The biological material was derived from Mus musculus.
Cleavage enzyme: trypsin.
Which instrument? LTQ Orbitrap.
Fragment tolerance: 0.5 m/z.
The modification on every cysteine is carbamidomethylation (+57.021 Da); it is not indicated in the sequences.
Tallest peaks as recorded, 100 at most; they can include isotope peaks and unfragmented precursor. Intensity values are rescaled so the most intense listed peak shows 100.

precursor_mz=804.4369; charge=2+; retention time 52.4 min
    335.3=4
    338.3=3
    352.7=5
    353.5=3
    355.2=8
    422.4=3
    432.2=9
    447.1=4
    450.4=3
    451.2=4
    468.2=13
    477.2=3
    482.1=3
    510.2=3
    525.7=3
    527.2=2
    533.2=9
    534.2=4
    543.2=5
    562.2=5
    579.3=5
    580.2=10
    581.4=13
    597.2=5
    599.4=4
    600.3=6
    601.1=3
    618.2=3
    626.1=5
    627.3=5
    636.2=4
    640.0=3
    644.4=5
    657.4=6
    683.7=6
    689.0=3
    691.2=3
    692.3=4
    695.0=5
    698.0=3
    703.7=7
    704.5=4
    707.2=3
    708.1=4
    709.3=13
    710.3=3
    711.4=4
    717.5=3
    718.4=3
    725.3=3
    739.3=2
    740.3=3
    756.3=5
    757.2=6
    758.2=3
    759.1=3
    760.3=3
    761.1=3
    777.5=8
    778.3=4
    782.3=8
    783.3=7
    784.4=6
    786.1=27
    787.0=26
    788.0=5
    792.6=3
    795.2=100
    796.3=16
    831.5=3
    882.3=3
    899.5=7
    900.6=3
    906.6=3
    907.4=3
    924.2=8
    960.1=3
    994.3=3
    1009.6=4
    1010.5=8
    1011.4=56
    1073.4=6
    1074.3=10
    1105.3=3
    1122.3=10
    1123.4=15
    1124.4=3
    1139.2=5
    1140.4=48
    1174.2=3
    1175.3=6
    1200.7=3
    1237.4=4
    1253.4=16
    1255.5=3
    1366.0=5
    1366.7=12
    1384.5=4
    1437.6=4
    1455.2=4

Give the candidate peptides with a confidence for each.
#1 QLLLESQSQLDEAK[Label:13C(6)] (near certain)

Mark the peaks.
795.2 [precursor-H2O++], 1011.4 [y9], 1140.4 [y10], 1253.4 [y11], 1123.4 [b10-NH3 or y10-NH3], 581.4 [y5], 468.2 [b4 or y4], 709.3 [y6], 1366.7 [y12], 1122.3 [b10-H2O or y10-H2O], 580.2 [b5-NH3], 355.2 [b3], 1010.5 [b9-NH3], 899.5 [b8], 579.3 [b5-H2O], 597.2 [b5], 1437.6 [b13-H2O], 692.3 [y6-NH3], 1384.5 [b12], 710.3 [y6 isotope], 900.6 [b8 isotope], 907.4 [y8-NH3], 1255.5 [b11]

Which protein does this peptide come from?
Ribosome-binding protein 1 (Rrbp1, Q99PL5), residues 1427 to 1440.

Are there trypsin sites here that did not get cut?
No missed sites.

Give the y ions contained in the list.
y5, y6, y9, y10, y11 and y12.

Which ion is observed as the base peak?
The signal at m/z 795.2 corresponds to precursor-H2O++, namely the whole peptide after loss of water.